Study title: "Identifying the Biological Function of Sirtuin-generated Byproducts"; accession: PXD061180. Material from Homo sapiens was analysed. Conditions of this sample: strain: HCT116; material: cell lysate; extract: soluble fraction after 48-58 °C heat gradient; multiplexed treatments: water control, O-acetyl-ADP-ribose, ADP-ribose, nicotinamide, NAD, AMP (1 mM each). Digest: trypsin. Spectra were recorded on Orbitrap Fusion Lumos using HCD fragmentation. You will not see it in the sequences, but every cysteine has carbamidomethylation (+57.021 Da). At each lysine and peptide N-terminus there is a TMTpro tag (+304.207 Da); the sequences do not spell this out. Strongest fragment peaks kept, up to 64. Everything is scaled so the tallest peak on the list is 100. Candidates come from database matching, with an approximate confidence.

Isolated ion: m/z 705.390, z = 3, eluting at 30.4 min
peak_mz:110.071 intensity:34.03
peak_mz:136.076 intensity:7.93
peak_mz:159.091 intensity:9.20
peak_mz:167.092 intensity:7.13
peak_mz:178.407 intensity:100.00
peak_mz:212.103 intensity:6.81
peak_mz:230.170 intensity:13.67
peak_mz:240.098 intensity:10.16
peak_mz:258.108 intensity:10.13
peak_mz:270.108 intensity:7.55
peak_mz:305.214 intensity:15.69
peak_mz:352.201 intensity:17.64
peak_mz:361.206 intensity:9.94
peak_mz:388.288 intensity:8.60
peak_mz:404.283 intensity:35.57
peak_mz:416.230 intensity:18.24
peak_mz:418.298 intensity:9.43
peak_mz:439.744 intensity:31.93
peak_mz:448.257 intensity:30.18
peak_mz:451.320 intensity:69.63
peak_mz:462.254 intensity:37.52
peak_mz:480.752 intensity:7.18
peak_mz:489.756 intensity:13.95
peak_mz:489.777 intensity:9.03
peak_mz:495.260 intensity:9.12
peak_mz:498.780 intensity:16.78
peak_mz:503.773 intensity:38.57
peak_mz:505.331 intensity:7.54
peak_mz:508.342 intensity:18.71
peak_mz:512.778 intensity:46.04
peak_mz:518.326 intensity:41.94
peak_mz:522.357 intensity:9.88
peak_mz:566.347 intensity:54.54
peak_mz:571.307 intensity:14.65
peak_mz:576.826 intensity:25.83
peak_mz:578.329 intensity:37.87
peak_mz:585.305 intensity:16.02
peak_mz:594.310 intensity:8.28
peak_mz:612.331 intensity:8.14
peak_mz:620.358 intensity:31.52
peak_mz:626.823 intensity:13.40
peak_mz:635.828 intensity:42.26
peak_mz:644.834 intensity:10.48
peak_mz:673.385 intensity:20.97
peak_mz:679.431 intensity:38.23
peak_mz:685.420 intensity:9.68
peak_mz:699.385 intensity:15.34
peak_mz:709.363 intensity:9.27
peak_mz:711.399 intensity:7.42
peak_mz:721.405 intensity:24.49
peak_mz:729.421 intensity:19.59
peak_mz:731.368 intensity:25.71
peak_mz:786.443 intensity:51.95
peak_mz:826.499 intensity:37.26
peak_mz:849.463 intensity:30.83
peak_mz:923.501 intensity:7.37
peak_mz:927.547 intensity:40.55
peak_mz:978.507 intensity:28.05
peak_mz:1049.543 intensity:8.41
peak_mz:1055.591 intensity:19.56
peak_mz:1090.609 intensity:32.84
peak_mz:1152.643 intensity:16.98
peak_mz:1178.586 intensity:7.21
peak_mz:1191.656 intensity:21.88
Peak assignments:
y1 +K: 451.32
y2 +D: 566.35
y3 +I: 679.43
y4 +F: 826.50
y5 +T: 927.55
y6 +Y: 1090.61
y7 +T: 1191.66
b1 +V: 404.28
b2 +N: 518.33
b4 +PN: 729.42
b5 +G: 786.44
b6 +H: 923.50
b6++: 462.25
b7++ +T: 512.78
b8++ +Y: 594.31
b9++ +T: 644.83
b7-H2O++: 503.77
b8-H2O++: 585.31
b9-H2O++: 635.83
b10-H2O++: 709.36
p-H2O+++: 699.39
internal-NP: 212.10
imm. H: 110.07
imm. Y: 136.08
whole tag: 305.21
Plausible peptides:
1. VNPNGHTYTFIDK | 99%
Modified residues: only the fixed ones
Molecular formula: C84[13C]14H150N20[15N]4O27
Calculated monoisotopic mass: 2113.1453 Da
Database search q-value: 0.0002